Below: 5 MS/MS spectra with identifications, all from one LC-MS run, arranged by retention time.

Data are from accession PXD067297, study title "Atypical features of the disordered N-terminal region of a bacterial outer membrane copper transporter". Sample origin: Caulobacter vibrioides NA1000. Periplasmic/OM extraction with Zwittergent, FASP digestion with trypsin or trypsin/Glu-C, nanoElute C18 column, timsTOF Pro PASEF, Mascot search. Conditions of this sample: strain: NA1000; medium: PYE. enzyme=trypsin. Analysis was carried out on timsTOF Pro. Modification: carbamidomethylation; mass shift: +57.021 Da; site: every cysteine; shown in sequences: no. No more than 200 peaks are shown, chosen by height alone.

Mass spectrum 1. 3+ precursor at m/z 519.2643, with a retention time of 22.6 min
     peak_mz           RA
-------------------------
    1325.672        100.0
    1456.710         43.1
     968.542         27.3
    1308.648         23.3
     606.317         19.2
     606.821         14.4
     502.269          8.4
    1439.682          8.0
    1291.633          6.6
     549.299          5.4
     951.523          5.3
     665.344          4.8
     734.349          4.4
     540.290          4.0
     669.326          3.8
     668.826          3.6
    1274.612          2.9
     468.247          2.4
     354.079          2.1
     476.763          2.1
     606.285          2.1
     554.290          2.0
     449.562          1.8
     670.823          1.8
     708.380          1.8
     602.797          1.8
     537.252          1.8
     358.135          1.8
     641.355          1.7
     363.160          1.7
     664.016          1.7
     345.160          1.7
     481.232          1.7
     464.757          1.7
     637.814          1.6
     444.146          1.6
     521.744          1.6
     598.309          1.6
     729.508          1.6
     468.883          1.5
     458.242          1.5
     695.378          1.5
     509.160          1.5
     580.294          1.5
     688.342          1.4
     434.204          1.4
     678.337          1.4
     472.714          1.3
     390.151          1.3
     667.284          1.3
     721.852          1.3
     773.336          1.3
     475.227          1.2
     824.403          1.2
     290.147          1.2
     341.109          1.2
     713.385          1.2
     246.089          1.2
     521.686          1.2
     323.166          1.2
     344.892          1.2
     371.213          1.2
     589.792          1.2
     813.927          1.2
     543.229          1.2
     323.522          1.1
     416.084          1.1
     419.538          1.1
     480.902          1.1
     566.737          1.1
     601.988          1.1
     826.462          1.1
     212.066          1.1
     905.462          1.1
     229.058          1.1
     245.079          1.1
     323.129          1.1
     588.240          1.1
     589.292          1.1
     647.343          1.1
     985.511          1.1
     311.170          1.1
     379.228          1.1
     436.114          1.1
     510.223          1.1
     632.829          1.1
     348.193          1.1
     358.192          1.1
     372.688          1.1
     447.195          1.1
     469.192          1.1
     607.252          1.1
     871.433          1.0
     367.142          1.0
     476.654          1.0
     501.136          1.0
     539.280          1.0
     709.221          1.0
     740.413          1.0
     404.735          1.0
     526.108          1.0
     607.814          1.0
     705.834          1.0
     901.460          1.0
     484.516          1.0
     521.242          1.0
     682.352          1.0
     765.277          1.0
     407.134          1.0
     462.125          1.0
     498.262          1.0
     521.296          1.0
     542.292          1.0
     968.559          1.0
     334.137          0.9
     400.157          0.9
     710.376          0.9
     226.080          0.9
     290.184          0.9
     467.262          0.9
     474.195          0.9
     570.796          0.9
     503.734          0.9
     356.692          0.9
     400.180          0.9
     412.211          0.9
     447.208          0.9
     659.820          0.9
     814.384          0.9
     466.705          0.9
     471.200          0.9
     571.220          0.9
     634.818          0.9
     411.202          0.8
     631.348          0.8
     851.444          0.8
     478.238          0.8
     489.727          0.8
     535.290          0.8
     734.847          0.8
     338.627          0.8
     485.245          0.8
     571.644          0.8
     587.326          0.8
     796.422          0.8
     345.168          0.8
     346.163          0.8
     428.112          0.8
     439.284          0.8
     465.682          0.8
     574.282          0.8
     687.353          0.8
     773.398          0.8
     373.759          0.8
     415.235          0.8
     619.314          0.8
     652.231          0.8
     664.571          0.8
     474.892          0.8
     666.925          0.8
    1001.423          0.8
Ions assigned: y6++ (379.228), y8+ +PN (968.542), y9++ +E (549.299), y10++ +N (606.317), y11+ +N (1325.672), y12+ +M (1456.710), b3+ +VMN (345.160), b5+ +NE (588.240), y5-NH3+ (641.355), y8-NH3+ (951.523), y9-H2O++ (540.290), y11-NH3+ (1308.648), y12-NH3+ (1439.682), b5-NH3+ (571.220), b6-H2O+ (667.284), internal MN (246.089), internal PNV (311.170), internal NNE (358.135), b3+ isotope (346.163), y10++ isotope (606.821)
Sequence: VMNNEPNVRPVMR 0.99
Source protein: SalR-family ligand-binding transcriptional regulator (CCNA_02401, A0A0H3CAD0)
Location: 23-35
Observed mass: 1554.771 Da

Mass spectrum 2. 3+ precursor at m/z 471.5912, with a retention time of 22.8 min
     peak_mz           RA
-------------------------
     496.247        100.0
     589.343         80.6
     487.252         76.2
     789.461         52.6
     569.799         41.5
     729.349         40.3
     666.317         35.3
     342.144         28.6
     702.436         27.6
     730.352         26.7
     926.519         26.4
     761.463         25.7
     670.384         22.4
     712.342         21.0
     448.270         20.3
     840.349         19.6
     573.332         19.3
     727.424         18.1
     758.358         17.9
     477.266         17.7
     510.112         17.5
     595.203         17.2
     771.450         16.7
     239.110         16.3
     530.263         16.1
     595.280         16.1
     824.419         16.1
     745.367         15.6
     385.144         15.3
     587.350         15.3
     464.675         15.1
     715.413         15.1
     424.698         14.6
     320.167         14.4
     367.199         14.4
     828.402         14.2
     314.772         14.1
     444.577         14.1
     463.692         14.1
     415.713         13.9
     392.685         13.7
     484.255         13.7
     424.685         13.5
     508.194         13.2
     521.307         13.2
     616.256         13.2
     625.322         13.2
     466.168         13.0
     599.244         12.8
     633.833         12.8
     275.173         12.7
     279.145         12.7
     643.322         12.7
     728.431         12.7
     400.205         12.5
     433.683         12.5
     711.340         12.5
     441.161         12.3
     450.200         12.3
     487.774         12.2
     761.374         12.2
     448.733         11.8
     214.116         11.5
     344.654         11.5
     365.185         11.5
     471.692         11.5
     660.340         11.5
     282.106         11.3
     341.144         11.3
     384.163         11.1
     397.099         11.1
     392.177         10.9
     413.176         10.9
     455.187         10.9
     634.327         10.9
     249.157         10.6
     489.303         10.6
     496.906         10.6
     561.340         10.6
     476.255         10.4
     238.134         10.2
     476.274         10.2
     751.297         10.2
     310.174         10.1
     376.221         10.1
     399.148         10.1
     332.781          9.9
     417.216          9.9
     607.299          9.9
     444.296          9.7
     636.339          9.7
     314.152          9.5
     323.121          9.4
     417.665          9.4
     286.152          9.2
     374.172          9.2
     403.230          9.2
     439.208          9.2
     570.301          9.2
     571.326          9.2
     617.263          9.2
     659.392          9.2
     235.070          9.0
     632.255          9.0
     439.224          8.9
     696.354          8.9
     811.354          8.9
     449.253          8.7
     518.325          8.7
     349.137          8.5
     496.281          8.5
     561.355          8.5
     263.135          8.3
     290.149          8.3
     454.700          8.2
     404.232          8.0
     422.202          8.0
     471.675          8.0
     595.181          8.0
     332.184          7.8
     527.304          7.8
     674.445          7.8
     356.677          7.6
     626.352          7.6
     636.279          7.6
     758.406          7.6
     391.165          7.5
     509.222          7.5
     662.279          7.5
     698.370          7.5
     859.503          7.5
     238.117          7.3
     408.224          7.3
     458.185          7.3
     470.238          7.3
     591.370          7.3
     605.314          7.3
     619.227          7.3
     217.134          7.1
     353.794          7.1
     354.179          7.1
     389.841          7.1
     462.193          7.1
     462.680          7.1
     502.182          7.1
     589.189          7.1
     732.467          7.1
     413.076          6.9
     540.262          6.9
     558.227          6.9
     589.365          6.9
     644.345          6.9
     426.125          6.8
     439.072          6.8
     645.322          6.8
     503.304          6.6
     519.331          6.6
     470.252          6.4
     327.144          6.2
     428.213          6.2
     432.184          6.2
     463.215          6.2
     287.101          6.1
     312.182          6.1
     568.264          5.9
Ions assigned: y3+ +AGK (275.173), y5+ +PD (487.252), y7+ +SH (711.340), y8+ +I (824.419), b4+ (476.255), b5+ +I (589.343), b6+ +I (702.436), b7+ +S (789.461), b8+ +H (926.519), b10++ +PD (569.799), b11++ +A (605.314), b12++ +G (633.833), b5-H2O+ (571.326), b7-H2O+ (771.450), b12-NH3++ (625.322), a7+ (761.463), internal PDAG (341.144), b10++ isotope (570.301)
Sequence: RTFAIISHPDAGK 0.99
Source protein: Peptide chain release factor 3 (prfC, A0A0H3C769)
Location: 13-25
Observed mass: 1411.752 Da

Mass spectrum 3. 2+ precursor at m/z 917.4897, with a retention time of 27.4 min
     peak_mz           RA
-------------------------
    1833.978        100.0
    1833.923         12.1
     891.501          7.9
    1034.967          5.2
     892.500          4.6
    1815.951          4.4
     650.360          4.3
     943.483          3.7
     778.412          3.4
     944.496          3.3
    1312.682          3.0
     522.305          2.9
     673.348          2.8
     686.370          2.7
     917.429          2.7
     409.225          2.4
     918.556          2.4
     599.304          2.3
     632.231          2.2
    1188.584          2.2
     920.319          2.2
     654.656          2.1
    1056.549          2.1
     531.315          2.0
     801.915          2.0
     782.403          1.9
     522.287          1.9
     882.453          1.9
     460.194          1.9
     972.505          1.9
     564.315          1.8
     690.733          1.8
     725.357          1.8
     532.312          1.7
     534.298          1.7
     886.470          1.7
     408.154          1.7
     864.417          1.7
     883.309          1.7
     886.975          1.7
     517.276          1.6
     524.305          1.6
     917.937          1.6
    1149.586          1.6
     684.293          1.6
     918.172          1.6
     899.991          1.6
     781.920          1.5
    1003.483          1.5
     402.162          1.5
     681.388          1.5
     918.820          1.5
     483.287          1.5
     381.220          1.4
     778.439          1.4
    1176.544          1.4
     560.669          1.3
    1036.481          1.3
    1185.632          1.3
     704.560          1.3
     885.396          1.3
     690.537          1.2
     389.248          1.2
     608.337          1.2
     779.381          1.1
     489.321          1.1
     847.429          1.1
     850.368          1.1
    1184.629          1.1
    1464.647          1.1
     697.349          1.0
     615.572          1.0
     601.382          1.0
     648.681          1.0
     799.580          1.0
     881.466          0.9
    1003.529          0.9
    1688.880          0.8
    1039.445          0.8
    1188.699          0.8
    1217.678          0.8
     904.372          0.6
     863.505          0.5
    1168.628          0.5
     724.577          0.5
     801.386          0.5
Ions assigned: y5+ (531.315), y9+ (943.483), y10+ +L (1056.549), y11+ +Q (1184.629), y12+ +Q (1312.682), y14++ +HL (781.920), b4+ (409.225), b5+ +L (522.305), b6+ +Q (650.360), b7+ +Q (778.412), b8+ +L (891.501), b15-NH3++ (779.381), a8+ (863.505), precursor+ (1833.978), b8+ isotope (892.500), y11+ isotope (1185.632)
Sequence: GTIHLQQLPNNSPSSLK 0.90
Source protein: Uncharacterized protein (CCNA_01784, A0A0H3C8T9)
Location: 55-71
Observed mass: 1832.965 Da

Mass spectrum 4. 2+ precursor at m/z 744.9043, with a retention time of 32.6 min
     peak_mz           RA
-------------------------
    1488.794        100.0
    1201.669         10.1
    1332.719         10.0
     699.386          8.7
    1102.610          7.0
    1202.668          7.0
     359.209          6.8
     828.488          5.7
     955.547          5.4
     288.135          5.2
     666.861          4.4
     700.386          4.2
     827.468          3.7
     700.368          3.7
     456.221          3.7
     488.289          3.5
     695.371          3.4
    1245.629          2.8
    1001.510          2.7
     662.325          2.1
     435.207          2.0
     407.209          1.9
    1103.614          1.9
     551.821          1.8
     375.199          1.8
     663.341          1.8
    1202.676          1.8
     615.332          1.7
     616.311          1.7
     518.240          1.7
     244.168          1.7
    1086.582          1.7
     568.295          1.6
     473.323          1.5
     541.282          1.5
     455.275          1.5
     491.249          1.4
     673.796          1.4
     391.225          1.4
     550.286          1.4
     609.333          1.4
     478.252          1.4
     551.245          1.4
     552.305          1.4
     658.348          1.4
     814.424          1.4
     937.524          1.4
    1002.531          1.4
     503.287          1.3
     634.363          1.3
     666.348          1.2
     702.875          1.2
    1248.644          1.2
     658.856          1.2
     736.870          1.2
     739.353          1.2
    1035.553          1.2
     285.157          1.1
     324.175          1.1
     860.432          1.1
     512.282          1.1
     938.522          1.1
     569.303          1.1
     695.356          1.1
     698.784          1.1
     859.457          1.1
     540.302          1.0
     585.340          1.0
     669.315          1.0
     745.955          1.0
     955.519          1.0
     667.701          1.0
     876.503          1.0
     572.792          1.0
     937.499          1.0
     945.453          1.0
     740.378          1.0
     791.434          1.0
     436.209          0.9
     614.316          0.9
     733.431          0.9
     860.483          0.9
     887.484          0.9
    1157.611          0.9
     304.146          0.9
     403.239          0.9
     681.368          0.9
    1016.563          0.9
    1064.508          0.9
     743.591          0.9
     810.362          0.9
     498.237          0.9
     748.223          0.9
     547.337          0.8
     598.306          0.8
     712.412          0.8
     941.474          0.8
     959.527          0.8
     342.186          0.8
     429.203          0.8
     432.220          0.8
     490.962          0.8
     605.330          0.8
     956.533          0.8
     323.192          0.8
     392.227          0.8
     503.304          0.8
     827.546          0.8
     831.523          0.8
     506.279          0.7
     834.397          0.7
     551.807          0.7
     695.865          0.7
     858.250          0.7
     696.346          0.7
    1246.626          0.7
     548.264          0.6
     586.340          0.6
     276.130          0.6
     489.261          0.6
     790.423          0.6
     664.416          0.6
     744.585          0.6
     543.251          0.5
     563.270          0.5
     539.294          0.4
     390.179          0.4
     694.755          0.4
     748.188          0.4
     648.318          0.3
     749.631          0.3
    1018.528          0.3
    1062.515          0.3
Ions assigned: y2+ +PK (244.168), y4+ +PF (488.289), y6+ +PN (699.386), y7+ +K (827.468), y8+ +Q (955.547), y9+ +F (1102.610), y9++ (551.807), y10+ +V (1201.669), y11+ +M (1332.719), y11++ (666.861), y12++ +G (695.371), b3+ +VGM (288.135), b6+ +VFQ (662.325), b7+ +K (790.423), b8+ +P (887.484), b9+ +N (1001.510), b11+ +PF (1245.629), y11-NH3++ (658.348), b10-NH3++ (541.282), b11-H2O++ (614.316), b12-NH3++ (663.341), internal GMVF (435.207), internal GMVF isotope (436.209), y6+ isotope (700.386), y9+ isotope (1103.614), y10+ isotope (1202.668), y10+ isotope (1202.676), b11+ isotope (1246.626)
Sequence: VGMVFQKPNPFPK 0.99
Source protein: Phosphate import ATP-binding protein PstB (pstB, B8GYG4)
Location: 109-121
Observed mass: 1487.794 Da

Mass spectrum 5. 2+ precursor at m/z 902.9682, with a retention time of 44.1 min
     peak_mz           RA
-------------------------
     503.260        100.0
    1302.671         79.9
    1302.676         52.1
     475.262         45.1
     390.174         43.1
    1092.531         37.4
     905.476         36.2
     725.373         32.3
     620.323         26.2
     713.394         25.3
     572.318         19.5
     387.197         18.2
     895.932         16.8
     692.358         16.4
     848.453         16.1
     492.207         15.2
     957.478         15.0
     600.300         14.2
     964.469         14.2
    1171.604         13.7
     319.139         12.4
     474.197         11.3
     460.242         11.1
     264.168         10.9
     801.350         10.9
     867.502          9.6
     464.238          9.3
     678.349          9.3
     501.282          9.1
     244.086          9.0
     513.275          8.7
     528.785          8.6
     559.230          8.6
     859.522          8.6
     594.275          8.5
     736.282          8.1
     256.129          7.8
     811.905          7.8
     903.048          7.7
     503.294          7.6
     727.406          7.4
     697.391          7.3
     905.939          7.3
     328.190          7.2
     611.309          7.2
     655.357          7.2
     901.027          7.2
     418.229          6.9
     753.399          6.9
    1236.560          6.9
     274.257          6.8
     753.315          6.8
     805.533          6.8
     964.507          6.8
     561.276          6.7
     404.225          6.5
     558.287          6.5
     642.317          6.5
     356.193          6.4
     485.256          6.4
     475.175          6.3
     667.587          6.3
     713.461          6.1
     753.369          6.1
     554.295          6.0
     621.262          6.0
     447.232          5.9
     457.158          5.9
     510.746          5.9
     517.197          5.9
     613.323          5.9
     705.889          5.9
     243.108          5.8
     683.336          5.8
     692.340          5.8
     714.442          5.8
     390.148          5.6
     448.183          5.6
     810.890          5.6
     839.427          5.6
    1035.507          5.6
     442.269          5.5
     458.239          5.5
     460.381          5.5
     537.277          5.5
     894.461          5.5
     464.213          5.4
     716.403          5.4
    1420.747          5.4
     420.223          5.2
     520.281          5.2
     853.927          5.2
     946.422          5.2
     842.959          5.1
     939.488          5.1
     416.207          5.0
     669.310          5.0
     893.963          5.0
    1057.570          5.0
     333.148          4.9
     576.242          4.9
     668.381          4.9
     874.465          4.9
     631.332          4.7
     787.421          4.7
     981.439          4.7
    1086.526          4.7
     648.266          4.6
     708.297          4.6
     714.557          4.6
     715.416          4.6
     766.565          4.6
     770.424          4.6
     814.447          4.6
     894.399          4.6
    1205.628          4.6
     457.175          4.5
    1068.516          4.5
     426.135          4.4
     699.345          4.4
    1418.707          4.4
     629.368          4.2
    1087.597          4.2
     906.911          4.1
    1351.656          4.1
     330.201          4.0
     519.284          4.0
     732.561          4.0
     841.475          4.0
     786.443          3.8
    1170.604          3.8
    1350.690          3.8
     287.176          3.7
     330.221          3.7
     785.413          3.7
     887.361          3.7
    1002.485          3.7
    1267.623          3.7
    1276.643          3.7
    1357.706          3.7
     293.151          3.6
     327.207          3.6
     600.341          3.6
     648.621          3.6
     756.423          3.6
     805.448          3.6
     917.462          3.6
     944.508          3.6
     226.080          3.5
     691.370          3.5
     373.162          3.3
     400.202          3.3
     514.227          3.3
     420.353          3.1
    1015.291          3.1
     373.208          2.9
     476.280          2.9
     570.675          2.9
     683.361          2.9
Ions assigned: y4+ (418.229), y6+ +TT (620.323), y7+ +A (691.370), y9+ +CL (964.469), y10+ +A (1035.507), y11+ +G (1092.531), y12+ +I (1205.628), y13+ +P (1302.671), y14++ +F (725.373), b5+ (356.193), b6+ +F (503.260), b8+ +PI (713.394), b9+ +G (770.424), y8-H2O+ (786.443), y8-NH3+ (787.421), b6-H2O+ (485.256), a6+ (475.262), precursor-H2O++ (893.963), internal GGGF (319.139), precursor-H2O++ isotope (894.461)
Sequence: ALGGGFPIGACLATTEAAK 0.90
Source protein: Acetylornithine aminotransferase 2 (argD2, Q9A652)
Location: 255-273
Observed mass: 1803.922 Da